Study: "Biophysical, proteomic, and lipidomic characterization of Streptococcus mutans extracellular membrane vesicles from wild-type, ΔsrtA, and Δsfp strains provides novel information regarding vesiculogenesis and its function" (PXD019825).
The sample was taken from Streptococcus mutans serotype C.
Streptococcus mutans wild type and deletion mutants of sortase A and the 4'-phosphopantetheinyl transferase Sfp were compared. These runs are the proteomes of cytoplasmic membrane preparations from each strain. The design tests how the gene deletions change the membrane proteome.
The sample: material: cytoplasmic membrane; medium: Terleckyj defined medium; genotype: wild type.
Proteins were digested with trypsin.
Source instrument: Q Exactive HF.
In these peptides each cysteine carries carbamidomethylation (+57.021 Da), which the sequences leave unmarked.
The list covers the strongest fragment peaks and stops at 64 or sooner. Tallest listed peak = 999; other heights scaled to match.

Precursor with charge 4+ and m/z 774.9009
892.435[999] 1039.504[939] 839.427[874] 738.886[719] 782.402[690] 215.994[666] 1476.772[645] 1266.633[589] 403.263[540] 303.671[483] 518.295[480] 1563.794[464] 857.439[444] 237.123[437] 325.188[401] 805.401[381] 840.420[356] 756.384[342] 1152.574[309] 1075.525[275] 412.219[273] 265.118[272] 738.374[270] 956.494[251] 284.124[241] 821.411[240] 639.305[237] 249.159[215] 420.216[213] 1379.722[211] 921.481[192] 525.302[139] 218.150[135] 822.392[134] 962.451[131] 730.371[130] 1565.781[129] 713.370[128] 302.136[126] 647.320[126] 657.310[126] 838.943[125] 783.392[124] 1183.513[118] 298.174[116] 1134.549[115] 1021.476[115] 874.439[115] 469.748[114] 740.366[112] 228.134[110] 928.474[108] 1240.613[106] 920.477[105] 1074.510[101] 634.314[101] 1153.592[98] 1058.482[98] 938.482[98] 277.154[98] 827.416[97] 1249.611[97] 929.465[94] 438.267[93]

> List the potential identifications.
ENKGDLVTVAETYISPINLFSGTEN(deam)GKAK (98%)

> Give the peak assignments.
218.150 is y2 | 228.134 is int IN | 237.123 is int TY-CO | 249.159 is int YI-CO | 265.118 is int TY | 277.154 is int YI | 284.124 is int AET-H2O | 298.174 is int ISP | 302.136 is int AET | 325.188 is int PIN | 403.263 is y4 | 412.219 is int SPIN | 420.216 is b8-H2O 2+ | 438.267 is int PINL | 469.748 is b9-H2O 2+ | 518.295 is y5 | 639.305 is b6-H2O | 657.310 is b6 | 730.371 is y7-H2O | 738.374 is b7-H2O | 738.886 is y14 2+ | 756.384 is b7 | 782.402 is y15 2+ | 805.401 is y8 | 838.943 is y16 2+ | 839.427 is b8-H2O | 840.420 is b8-NH3 | 857.439 is b8 | 874.439 is y9-H2O | 892.435 is y9 | 920.477 is y17 2+ | 938.482 is b9-H2O | 956.494 is b9 | 1021.476 is y10-H2O | 1039.504 is y10 | 1152.574 is y11 | 1240.613 is b12-NH3 | 1249.611 is y12-NH3 | 1266.633 is y12 | 1379.722 is y13 | 1476.772 is y14 | 1563.794 is y15

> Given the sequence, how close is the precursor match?
The calculated value is m/z 774.8988, and the resulting error is +2.7 ppm.

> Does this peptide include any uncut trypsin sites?
2, located after K3 and K27.